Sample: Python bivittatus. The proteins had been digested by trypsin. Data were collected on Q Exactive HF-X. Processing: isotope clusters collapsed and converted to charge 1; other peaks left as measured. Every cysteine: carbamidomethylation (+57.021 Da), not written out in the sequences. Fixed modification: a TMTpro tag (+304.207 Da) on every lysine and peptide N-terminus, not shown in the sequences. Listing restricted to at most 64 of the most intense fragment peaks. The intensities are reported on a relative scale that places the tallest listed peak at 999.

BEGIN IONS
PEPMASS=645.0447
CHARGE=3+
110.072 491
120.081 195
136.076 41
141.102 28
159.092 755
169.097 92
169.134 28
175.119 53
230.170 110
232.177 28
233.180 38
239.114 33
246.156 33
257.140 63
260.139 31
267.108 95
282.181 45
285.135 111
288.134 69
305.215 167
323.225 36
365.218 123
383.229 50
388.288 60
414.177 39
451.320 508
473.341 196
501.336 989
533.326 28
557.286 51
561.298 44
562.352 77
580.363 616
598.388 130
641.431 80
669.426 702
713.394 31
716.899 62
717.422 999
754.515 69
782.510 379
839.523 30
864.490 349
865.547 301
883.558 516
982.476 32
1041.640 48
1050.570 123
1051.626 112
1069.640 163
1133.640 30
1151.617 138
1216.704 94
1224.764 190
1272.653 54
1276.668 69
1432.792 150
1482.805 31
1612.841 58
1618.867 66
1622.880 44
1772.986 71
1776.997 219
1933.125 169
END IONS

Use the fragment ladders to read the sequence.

The neutral mass calculated from the precursor m/z 645.0447 and charge 3+ is 1932.112 Da.

y ladder, starting at 19.018 for water plus a proton, read from the C-terminus:
y1 451.320: +432.302 = K(+304.21)
y2 580.363: +129.043 = E
y3 717.422: +137.059 = H
y4 864.490: +147.068 = F
y5 1050.570: +186.080 = W
y6 1151.617: +101.047 = T
y 1432.792: +281.175 = a gap that this step does not resolve
Remaining mass between the last y ion and MH+: 500.33 = possibly P + V, after taking off the terminal +304.21

The b ladder begins at 1.007 (a proton) and is read from the N-terminus:
b2 501.336: +500.329 = possibly P + V, after taking off the terminal +304.21
b3 598.388: +97.052 = P
b4 669.426: +71.038 = A
b5 782.510: +113.084 = L/I
b6 883.558: +101.048 = T
b7 1069.640: +186.082 = W
b8 1216.704: +147.064 = F
b10 1482.805: +266.101 = possibly E + H
How far from the last b ion to MH+ minus water? 432.30 = K(+304.21)

Partial sequence: <500.329>PALTWFHEK. Mass does not tell L from I, so L stands for either.

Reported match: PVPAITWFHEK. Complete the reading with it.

500.329: [+304.2071]-PV, 500.328 by calculation
Total: 1932.112 Da calculated, 1932.112 Da from the precursor.

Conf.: 99%
Annotated peaks: 110.07 H immonium; 120.08 F immonium; 141.10 internal PA-CO; 159.09 W immonium; 169.10 internal PA; 239.11 internal HE-CO; 257.14 internal FH-CO; 260.14 internal TW-CO; 267.11 internal HE; 282.18 internal PAI; 285.14 internal FH; 288.13 internal TW; 305.22 intact tag; 383.23 internal PAIT; 414.18 internal FHE; 451.32 y1; 473.34 a2; 501.34 b2; 562.35 y2-H2O; 580.36 y2; 598.39 b3; 641.43 a4; 669.43 b4; 716.90 y9²⁺; 717.42 y3; 754.52 a5; 782.51 b5; 864.49 y4; 865.55 b6-H2O; 883.56 b6; 1041.64 a7; 1050.57 y5; 1051.63 b7-H2O; 1069.64 b7; 1151.62 y6; 1216.70 b8; 1432.79 y9; 1482.81 b10; 1933.13 precursor